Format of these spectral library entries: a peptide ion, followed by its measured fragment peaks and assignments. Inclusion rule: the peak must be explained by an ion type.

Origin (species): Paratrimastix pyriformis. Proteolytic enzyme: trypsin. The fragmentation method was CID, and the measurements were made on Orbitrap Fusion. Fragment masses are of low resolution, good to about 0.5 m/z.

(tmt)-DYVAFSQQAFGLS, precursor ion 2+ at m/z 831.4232
345.21 | 7 b1+
423.22 | 20 y4+
494.29 | 6 y5+
508.22 | 17 b2+
607.26 | 65 b3+
608.21 | 7 b3+ isotope
622.18 | 13 y6+
678.37 | 100 b4+
732.26 | 42 y7-H2O+
822.38 | 78 parent-H2O++
825.33 | 19 b5+
837.38 | 9 y8+
912.41 | 11 b6+
984.48 | 24 y9+
1040.49 | 24 b7+
1055.56 | 37 y10+
1168.62 | 25 b8+
1239.71 | 50 b9+
1386.81 | 25 b10+
1443.81 | 11 b11+
Chance of being right: 0.99

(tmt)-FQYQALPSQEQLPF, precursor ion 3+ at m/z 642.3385
263.20 | 41 y2+
376.23 | 6 y3+
398.69 | 14 b4++
434.22 | 34 b5++
490.73 | 38 b6++
796.38 | 4 b4+
831.97 | 100 b12++
867.51 | 26 b5+
945.45 | 37 y8+
946.63 | 8 y8+ isotope
980.58 | 30 b6+
981.57 | 5 b6+ isotope
1129.65 | 2 y10+
Chance of being right: 0.99

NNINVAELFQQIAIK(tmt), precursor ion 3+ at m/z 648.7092
229.18 | 3 b2+
342.24 | 4 b3+
376.27 | 66 y1+
377.27 | 5 y1+ isotope
456.26 | 7 b4+
489.35 | 78 y2+
508.31 | 2 b9++
538.93 | 12 y7++
555.39 | 27 b5+
560.35 | 87 y3+
561.40 | 8 y3+ isotope
595.45 | 16 y8++
609.25 | 2 b6-NH3+
626.25 | 9 b6+
636.48 | 21 b11++
673.54 | 14 y4+
692.96 | 81 b12++
695.55 | 18 y10++
719.86 | 10 b13-H2O++ or b13-NH3++
728.47 | 100 b13++
755.31 | 15 b7+
756.50 | 2 b7+ isotope
785.05 | 54 b14++
801.64 | 7 y5+
858.60 | 2 y13++
868.46 | 13 b8+
869.46 | 2 b8+ isotope
1015.51 | 7 b9+
1016.47 | 2 b9+ isotope
1143.62 | 4 b10+
1271.73 | 10 b11+
1272.67 | 3 b11+ isotope
Chance of being right: 0.99